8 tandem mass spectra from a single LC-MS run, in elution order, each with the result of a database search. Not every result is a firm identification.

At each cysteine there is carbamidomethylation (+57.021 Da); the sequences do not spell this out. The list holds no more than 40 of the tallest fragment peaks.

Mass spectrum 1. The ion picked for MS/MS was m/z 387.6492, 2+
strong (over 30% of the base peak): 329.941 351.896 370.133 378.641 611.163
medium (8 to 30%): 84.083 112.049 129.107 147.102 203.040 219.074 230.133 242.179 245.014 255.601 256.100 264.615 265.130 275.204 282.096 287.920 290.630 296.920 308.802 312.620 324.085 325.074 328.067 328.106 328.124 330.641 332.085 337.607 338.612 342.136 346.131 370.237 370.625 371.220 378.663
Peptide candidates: no peptide assigned

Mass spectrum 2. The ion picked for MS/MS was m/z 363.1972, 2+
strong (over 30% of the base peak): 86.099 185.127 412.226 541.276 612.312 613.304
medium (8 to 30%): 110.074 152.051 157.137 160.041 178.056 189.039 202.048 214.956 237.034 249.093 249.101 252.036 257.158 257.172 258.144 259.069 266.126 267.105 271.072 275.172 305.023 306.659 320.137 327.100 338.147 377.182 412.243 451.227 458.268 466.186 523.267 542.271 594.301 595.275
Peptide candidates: no peptide assigned

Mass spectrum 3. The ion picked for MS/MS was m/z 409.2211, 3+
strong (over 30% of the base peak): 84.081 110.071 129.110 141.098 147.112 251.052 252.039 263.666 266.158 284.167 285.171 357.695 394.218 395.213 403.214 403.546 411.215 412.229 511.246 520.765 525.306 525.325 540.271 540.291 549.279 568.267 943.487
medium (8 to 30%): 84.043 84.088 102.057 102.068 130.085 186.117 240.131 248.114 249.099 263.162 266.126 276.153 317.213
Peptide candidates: unidentified

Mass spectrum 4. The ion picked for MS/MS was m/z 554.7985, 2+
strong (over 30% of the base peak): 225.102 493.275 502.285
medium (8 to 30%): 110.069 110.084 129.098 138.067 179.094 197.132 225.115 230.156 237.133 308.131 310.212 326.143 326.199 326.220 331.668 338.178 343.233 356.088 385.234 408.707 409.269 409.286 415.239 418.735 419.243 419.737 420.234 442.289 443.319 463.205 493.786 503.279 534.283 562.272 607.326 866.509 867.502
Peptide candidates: no reliable match

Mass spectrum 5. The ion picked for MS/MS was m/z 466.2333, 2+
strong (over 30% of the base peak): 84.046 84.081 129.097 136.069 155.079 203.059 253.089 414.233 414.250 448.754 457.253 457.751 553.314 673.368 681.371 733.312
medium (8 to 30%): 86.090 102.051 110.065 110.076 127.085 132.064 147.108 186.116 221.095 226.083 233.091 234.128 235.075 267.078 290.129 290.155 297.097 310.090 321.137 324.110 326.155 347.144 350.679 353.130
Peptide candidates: not identified

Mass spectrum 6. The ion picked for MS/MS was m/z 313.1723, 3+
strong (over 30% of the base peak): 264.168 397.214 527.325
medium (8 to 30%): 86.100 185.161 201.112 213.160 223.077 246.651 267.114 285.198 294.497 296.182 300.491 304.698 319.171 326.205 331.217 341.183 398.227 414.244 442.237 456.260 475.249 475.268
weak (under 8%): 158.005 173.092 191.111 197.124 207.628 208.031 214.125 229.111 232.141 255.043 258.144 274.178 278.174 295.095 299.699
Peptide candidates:
* SGLRWYR, probability 25%
Assigned peaks: 207.628 b4++, 258.144 b3, 397.214 y5++, 414.244 b4

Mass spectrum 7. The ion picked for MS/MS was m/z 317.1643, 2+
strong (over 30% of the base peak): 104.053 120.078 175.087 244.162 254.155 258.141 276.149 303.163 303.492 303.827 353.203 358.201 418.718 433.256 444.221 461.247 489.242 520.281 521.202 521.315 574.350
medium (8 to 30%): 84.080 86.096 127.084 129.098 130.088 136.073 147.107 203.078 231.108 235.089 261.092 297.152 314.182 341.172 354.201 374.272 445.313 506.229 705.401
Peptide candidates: unknown

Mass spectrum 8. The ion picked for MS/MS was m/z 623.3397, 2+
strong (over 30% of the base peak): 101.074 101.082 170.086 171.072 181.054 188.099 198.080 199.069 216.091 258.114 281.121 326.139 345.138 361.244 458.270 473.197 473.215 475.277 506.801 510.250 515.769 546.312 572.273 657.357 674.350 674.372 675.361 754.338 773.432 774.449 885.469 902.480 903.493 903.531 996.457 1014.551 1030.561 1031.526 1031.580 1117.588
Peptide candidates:
* SKQDIQNALTK, probability 75%
Assigned peaks: 361.244 y3, 515.769 y9++, 546.312 y5, 572.273 b5, 657.357 y6-NH3, 674.372 y6, 885.469 y8-NH3, 902.480 y8, 903.493 y8 M+1, 1030.561 y9, 1031.580 y9 M+1

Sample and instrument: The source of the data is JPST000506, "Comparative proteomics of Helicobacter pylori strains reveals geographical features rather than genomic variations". Experimental condition: organism: Helicobacter pylori. Proteolytic enzyme: trypsin.